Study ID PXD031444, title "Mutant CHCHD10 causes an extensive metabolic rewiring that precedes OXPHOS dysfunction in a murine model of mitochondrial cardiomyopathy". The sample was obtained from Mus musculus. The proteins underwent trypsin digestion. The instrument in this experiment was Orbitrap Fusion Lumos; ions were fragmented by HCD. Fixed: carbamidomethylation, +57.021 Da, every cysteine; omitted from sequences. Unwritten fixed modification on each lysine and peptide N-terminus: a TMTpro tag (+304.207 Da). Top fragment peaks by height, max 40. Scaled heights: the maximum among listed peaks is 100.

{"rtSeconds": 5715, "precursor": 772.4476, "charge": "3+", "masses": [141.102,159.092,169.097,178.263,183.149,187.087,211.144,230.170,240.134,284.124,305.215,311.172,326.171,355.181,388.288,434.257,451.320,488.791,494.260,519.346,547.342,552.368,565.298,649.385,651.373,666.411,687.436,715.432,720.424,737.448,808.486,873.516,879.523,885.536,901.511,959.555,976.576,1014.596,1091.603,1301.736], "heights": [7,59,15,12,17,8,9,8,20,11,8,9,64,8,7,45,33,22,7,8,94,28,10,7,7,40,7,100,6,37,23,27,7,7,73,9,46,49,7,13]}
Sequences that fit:
1. EIPAWIPLDPAAANTK 0.99
Modified residues: only the fixed ones
Molecular formula: C95[13C]14H173N21[15N]4O29
Matched intensity: 95%
Bonds covered: 13 of 15
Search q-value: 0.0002
Taxon: Mus musculus
Observed mass: 2314.321 Da
Stretches of unproven order: P3-A4, P7-L8
Annotation: 451.320: y1 | 552.368: y2 | 666.411: y3 | 737.448: y4 | 808.486: y5 | 879.523: y6 | 976.576: y7 | 488.791: y7(2+) | 1091.603: y8 | 1301.736: y10 | 651.373: y10(2+) | 434.257: b1 | 547.342: b2 | 715.432: b4 | 901.511: b5 | 1014.596: b6 | 649.385: y3-NH3 | 720.424: y4-NH3 | 959.555: y7-NH3 | 519.346: a2 | 687.436: a4 | 873.516: a5 | 141.102: int(PA-CO) | 169.097: int(PA) | 183.149: int(IP-CO) | 211.144: int(IP) | 240.134: int(PAA) | 284.124: int(DPA) | 311.172: int(PAAA) | 326.171: int(PLD) | 494.260: int(PLDPA) | 565.298: int(PLDPAA) | 159.092: Imm-W | 305.215: intact tag